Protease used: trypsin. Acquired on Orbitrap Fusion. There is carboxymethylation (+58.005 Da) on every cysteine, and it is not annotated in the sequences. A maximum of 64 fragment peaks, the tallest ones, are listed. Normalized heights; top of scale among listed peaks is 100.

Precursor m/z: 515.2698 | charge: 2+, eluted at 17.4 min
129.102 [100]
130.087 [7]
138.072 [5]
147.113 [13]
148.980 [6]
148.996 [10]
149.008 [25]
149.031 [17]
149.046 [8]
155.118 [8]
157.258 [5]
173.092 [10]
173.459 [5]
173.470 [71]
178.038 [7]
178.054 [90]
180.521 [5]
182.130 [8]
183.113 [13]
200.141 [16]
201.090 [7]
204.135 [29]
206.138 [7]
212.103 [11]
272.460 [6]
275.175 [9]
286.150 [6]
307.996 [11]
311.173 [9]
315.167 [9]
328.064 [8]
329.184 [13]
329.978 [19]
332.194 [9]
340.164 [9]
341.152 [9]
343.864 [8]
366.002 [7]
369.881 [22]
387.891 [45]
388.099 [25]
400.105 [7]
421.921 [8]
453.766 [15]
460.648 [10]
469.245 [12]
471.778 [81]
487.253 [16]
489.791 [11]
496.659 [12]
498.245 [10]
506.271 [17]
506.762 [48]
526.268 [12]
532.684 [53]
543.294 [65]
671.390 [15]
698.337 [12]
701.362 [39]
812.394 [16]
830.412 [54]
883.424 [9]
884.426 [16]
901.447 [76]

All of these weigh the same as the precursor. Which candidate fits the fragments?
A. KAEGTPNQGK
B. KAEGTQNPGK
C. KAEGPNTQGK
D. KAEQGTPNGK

Answer: A
Matched b and y ions stand at 12 for A, 10 for B, 10 for C and 8 for D.

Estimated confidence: firm, 99%
Peak annotations:
ion	m/z
y1-H2O	129.102
y1-NH3	130.087
y1	147.113
b2-H2O	182.130
b2-NH3	183.113
b2	200.141
y2	204.135
b3-H2O	311.173
y3-NH3	315.167
b3	329.184
y3	332.194
PNQ internal	340.164
b5-H2O	469.245
b5	487.253
precursor-H2O²⁺	506.271
precursor-NH3²⁺	506.762
y5-NH3	526.268
y5	543.294
b7	698.337
y7	701.362
y8-H2O	812.394
y8	830.412
b9	883.424
y9-NH3	884.426
y9	901.447